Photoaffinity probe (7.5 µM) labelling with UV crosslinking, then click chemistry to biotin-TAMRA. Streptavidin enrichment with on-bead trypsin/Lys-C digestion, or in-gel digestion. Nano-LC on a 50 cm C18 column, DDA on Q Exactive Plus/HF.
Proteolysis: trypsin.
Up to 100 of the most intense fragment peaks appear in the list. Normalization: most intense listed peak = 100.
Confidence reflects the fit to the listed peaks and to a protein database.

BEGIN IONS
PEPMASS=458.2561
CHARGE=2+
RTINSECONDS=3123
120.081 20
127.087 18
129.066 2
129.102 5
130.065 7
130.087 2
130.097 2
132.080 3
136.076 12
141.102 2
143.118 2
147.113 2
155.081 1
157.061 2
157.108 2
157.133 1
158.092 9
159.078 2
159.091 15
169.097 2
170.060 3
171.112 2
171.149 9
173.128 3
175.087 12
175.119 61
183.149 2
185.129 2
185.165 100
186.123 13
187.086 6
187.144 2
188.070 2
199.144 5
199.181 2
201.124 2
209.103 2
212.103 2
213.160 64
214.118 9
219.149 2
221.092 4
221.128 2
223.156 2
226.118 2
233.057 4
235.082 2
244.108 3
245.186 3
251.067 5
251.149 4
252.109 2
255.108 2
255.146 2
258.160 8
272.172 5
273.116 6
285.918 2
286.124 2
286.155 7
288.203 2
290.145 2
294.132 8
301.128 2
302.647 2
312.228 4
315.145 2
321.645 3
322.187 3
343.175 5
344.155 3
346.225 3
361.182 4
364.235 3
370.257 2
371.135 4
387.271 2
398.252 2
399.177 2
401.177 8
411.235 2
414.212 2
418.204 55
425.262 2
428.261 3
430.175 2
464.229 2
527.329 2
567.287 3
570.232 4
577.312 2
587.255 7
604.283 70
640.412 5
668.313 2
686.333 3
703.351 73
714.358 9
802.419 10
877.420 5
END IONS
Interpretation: LVVWGADR (prob. 99%)
Modified residues: none; Cleavages seen: 7 of 7; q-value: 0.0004; Source protein: 3-methylcrotonyl CoA carboxylase (PTSG_07327, F2UJ36); Protein positions: 348-355; Neutral mass: 914.498 Da; Order taken from the database: none
Annotated peaks: GA internal = 129.066, y1-H2O = 157.108, y1-NH3 = 158.092, imm(W) = 159.091, VV-CO internal = 171.149, y1 = 175.119, a2 = 185.165, VV internal = 199.144, b2 = 213.160, WG internal = 244.108, VW-CO internal = 258.160, y2-NH3 = 273.116, VW internal = 286.155, y2 = 290.145, y5-NH3²⁺ = 294.132, y5²⁺ = 302.647, b3 = 312.228, WGA internal = 315.145, y3-H2O = 343.175, y3-NH3 = 344.155, y3 = 361.182, y4-NH3 = 401.177, VWGA internal = 414.212, y4 = 418.204, y5-NH3 = 587.255, y5 = 604.283, y6 = 703.351, y7 = 802.419